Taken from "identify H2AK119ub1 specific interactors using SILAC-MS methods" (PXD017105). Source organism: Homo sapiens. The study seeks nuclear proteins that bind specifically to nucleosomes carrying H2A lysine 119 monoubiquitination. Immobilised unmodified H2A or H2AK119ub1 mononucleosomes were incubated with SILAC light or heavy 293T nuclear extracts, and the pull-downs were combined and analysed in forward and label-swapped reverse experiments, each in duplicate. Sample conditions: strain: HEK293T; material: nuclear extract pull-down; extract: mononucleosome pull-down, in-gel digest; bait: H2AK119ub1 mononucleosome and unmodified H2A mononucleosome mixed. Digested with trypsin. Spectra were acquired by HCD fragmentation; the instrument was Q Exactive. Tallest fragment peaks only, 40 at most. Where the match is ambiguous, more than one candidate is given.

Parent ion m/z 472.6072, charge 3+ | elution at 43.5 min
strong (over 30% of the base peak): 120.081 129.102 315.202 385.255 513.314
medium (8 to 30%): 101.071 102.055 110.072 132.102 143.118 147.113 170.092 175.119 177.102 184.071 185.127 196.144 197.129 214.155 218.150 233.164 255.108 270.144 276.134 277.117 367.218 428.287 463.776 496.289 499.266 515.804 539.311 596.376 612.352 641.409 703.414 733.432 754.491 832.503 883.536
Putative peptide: GGTGLFELKQPLR
Match confidence: confident
Mods: none
Calculated monoisotopic mass: 1414.7932 Da
Cleavages seen: 7 of 12
Source protein: DNA-directed RNA polymerase I subunit RPA1 (POLR1A, O95602)
Protein's organism: Homo sapiens
Precursor neutral mass: 1414.800 Da
Residues whose order the peaks leave open: G1-L5, P11-L12
Interpreted peaks:
ion	m/z
y1 +R	175.12
y3 +PL	385.26
y4 +Q	513.31
y5 +K	641.41
y6 +L	754.49
y7 +E	883.54
y8^2+ +F	515.80
y4-NH3	496.29
b4-H2O	255.11
imm Q	101.07
imm E	102.06
imm F	120.08